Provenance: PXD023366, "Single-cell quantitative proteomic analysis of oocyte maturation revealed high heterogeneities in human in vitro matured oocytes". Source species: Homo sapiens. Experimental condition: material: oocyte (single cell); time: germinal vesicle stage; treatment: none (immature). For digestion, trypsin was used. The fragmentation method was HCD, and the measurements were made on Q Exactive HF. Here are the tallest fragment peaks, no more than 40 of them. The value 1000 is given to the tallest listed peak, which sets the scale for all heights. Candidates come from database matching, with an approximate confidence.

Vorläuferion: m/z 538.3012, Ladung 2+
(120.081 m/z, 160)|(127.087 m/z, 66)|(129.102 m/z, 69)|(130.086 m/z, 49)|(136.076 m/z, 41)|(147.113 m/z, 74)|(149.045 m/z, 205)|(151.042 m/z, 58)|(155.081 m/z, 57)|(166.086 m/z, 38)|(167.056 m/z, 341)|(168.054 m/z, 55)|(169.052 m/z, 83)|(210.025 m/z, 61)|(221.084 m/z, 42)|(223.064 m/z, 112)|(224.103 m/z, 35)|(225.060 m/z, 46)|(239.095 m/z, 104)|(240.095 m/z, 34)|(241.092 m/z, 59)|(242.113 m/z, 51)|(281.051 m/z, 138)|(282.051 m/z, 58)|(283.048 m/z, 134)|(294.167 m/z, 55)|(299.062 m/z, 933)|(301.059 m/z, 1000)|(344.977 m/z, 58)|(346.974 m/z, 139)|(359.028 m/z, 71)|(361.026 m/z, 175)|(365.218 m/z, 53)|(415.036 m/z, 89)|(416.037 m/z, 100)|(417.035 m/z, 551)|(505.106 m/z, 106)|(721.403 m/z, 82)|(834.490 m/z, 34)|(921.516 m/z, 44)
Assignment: GPSLGWLFAK
Probability correct: 90%
Chemical formula: C53H78N12O12 | Calculated mass: 1074.5862 Da | Explained intensity: 14% | Cleavages seen: 5 of 9 | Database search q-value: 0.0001 | Protein match: Isoform 4 of Kalirin (KALRN, O60229-4) | Location: 11-20 | Neutral mass: 1074.588 Da | Order taken from the database: G1-P2, G5-L7, F8-A9
Annotated peaks:
immonium F: 120.081
y(6): 721.403
y(1): 147.113
y(1)-H2O: 129.102
a(2): 127.087
b(2): 155.081
y(3): 365.218
b(3): 242.113
y(1)-NH3: 130.086
y(8): 921.516
b(3)-H2O: 224.103
y(7): 834.490